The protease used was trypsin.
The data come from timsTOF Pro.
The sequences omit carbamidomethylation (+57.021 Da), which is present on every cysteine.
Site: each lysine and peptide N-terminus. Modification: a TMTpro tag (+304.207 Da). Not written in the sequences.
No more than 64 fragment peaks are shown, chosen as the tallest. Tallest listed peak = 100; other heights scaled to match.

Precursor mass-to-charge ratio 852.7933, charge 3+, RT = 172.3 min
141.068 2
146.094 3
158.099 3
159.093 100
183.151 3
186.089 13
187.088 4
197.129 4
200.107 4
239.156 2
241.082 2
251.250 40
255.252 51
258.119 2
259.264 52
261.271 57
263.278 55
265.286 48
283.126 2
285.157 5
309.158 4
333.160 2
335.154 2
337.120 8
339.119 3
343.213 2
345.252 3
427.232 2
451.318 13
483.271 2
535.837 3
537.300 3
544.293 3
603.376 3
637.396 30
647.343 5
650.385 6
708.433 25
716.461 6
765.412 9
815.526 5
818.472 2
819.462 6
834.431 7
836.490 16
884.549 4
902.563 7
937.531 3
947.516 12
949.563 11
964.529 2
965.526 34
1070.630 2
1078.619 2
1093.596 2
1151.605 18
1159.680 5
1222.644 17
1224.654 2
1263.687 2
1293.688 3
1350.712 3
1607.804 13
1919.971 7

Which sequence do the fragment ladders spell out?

The precursor sits at m/z 852.7933 with charge 3+, so the neutral mass is 2555.358 Da.

Here is the y series, read from the C-terminus and starting from water plus a proton (19.018):
y1 451.318: +432.300 = K(+304.21)
y2 637.396: +186.078 = W
y3 708.433: +71.037 = A
y4 836.490: +128.057 = Q
y6 1078.619: +242.129 = possibly E + L/I (order not shown)
y8 1263.687: +185.068 = possibly A + N, or G + Q (order not shown)
Last y ion to whole peptide (MH+): 1292.68 = unidentified residues

b ions in order from the N-terminus, measured from a proton (1.007):
b2 537.300: +536.293 = possibly M + T, after taking off the terminal +304.21 (order not shown)
b3 650.385: +113.085 = L/I
b4 765.412: +115.027 = D
b6 965.526: +200.114 = possibly L/I + S, or T + V (order not shown)
b7 1151.605: +186.079 = W
b8 1222.644: +71.039 = A
b9 1293.688: +71.044 = A
b10 1350.712: +57.024 = G
b12 1607.804: +257.092 = possibly C(+57.02) + P, or E + Q (order not shown)
b ion 1919.971: +312.167 = unidentified residues
Interval from the last b ion to the full peptide (MH+ less H2O): 618.38 = possibly K(+304.21) + W (order not shown)

Between the cleavages of b 1350.712 and y 1078.619, by the precursor mass: 128.04 = Q
Between the cleavages of b 1607.804 and y 1078.619, by the precursor mass: 129.05 = E
Between the cleavages of b 1607.804 and y 836.490, by the precursor mass: 113.08 = L/I

Together the steps give (536.293 Da)LD(200.114 Da)WAAGQELQAWK, with each open stretch written as its mass. Mass does not tell L from I, so L stands for either.

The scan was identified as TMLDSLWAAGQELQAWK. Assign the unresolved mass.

Gap 536.293 -> [+304.2071]-TM (536.295)
Gap 200.114 -> SL (200.116)
Calculated mass 2555.370 Da; observed 2555.358 Da.

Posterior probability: 0.99
Fragment assignments: 159.093 immonium W; 965.526 b6; 637.396 y2; 708.433 y3; 1151.605 b7; 1222.644 b8; 836.490 y4; 1607.804 b12; 451.318 y1; 947.516 b6-H2O; 765.412 b4; 1919.971 b15; 834.431 b5-H2O; 819.462 y4-NH3; 650.385 b3; 537.300 b2; 1293.688 b9; 1350.712 b10; 937.531 a6; 1078.619 y6; 1263.687 y8